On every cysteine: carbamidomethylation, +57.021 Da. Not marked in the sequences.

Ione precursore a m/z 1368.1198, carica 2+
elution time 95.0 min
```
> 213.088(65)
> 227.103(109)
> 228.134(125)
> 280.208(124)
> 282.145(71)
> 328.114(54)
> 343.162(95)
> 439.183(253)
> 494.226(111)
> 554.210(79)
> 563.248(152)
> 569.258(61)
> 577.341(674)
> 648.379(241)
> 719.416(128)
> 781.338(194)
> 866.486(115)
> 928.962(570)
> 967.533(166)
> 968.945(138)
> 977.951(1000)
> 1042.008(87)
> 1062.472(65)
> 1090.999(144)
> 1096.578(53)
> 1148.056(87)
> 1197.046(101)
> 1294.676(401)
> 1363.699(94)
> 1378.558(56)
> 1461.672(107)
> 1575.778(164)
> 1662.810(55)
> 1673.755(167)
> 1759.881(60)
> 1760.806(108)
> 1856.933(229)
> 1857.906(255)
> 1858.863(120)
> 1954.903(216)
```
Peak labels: [(213.09, "internal DP"), (227.10, "internal PE"), (228.13, "b2"), (280.21, "y2"), (282.15, "internal PPS"), (328.11, "internal DPD"), (343.16, "b3"), (439.18, "internal PDPE"), (494.23, "internal PPSPD"), (577.34, "y5"), (648.38, "y6"), (719.42, "y7"), (781.34, "b7"), (866.49, "y8"), (928.96, "y18-98^2+"), (967.53, "y9"), (968.95, "y18-18^2+"), (977.95, "y18^2+"), (1042.01, "y20-98^2+"), (1062.47, "b10"), (1091.00, "y20^2+"), (1096.58, "y10"), (1148.06, "y22-98^2+"), (1197.05, "y22^2+"), (1294.68, "y12"), (1363.70, "y13-98"), (1461.67, "y13"), (1575.78, "y15-98"), (1662.81, "y16-98"), (1673.76, "y15"), (1954.90, "y18")]
Best hit: NLDPDPEPPSPDS(ph)PTETFAAPAEVR(+6) (very high, 99%)
Elemental formula: C109[13C]6H174N29O46P
Calculated mass: 2734.2107 Da
Precursor mass error: +5.3 ppm
Bond coverage: 14 of 24
From protein: Spindlin interactor and repressor of chromatin-binding protein (SPINDOC, Q9BUA3)
Position in protein: 239-263
Neutral mass: 2734.225 Da
Order not fixed by the main ion series: N1-L2, P4-D5, P6-E7, P8-S10, P11-D12, P14-T15, P21-E23, V24-R25

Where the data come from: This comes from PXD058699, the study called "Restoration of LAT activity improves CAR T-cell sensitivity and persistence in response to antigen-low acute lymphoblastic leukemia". The biological material was derived from Homo sapiens. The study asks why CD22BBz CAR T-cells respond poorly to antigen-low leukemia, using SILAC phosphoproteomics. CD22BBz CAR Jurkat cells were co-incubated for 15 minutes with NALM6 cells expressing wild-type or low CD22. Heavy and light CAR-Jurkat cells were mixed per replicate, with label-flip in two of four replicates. Digestion was done with trypsin. MS/MS on Q Exactive HF-X, fragmentation by HCD.